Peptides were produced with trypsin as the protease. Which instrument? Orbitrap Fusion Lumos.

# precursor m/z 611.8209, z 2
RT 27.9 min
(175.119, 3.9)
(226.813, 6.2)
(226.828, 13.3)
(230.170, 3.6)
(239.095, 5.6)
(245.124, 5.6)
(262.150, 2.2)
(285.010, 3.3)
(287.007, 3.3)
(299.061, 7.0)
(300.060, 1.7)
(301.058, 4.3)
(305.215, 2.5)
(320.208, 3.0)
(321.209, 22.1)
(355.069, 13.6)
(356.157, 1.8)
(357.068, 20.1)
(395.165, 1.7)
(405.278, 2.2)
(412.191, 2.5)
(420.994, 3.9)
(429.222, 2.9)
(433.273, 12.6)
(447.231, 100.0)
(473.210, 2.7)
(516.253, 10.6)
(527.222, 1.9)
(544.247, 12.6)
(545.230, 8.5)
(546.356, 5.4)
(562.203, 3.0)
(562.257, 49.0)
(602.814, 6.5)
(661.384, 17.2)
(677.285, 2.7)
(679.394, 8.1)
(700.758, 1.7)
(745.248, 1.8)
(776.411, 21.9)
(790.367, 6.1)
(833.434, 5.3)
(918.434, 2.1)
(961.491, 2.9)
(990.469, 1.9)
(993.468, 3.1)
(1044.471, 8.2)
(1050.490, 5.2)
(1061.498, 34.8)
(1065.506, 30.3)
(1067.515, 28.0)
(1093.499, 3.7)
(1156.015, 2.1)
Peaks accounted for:
* 447.231 = y4
* 562.257 = y5
* 776.411 = b4
* 661.384 = b3
* 544.247 = y5-H2O
* 433.273 = b1
* 545.230 = y5-NH3
* 602.814 = p-H2O^2
* 790.367 = y7
* 245.124 = y2-NH3
* 546.356 = b2
* 833.434 = b5
* 175.119 = y1
* 429.222 = y4-H2O
* 961.491 = b6
* 677.285 = y6
* 305.215 = intact tag
* 262.150 = y2
* 405.278 = a1
Hits:
* [+304.2071]-QLDN[+0.9840]GQSR	high, 99%
PTMs: a TMTpro tag on the N-terminus and deamidation on N4
Chemical formula: C43[13C]7H84N14[15N]2O19
Theoretical neutral mass: 1221.6274 Da
Intensity explained: 50%
Bonds covered: 7 of 7
Residues whose order the peaks leave open: none